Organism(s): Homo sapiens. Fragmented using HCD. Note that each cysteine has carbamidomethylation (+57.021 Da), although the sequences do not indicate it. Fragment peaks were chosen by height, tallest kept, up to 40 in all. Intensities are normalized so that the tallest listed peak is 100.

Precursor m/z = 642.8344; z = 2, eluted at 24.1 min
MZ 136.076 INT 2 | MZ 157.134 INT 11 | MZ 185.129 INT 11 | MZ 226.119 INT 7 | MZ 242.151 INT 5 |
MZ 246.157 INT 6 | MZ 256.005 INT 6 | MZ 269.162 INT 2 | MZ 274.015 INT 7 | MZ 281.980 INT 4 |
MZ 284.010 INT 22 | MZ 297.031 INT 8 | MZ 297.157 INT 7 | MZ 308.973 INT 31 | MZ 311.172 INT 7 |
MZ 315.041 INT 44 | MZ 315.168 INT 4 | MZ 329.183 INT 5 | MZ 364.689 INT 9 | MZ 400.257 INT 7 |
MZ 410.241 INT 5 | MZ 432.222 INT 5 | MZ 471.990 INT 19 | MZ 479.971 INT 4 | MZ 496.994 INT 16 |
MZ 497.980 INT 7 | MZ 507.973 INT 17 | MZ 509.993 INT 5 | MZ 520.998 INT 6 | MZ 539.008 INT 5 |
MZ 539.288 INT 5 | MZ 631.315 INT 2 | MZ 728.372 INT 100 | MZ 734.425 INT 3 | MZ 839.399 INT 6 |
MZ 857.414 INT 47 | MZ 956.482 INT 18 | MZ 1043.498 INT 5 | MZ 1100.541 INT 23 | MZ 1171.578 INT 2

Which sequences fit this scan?
LAGSVEPAQGEAR
Est. probability: 0.99

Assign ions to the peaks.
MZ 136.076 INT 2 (?) | MZ 157.134 INT 11 (a2) | MZ 185.129 INT 11 (b2) | MZ 226.119 INT 7 (?) | MZ 242.151 INT 5 (b3) |
MZ 246.157 INT 6 (y2) | MZ 256.005 INT 6 (?) | MZ 269.162 INT 2 (?) | MZ 274.015 INT 7 (?) | MZ 281.980 INT 4 (?) |
MZ 284.010 INT 22 (?) | MZ 297.031 INT 8 (?) | MZ 297.157 INT 7 (internal-PAQ) | MZ 308.973 INT 31 (?) | MZ 311.172 INT 7 (b4-H2O) |
MZ 315.041 INT 44 (?) | MZ 315.168 INT 4 (internal-AGSV) | MZ 329.183 INT 5 (b4) | MZ 364.689 INT 9 (y7(2+)) | MZ 400.257 INT 7 (?) |
MZ 410.241 INT 5 (b5-H2O) | MZ 432.222 INT 5 (y4) | MZ 471.990 INT 19 (?) | MZ 479.971 INT 4 (?) | MZ 496.994 INT 16 (?) |
MZ 497.980 INT 7 (?) | MZ 507.973 INT 17 (?) | MZ 509.993 INT 5 (?) | MZ 520.998 INT 6 (?) | MZ 539.008 INT 5 (?) |
MZ 539.288 INT 5 (b6-H2O) | MZ 631.315 INT 2 (y6) | MZ 728.372 INT 100 (y7) | MZ 734.425 INT 3 (?) | MZ 839.399 INT 6 (y8-H2O) |
MZ 857.414 INT 47 (y8) | MZ 956.482 INT 18 (y9) | MZ 1043.498 INT 5 (?) | MZ 1100.541 INT 23 (y11) | MZ 1171.578 INT 2 (y12)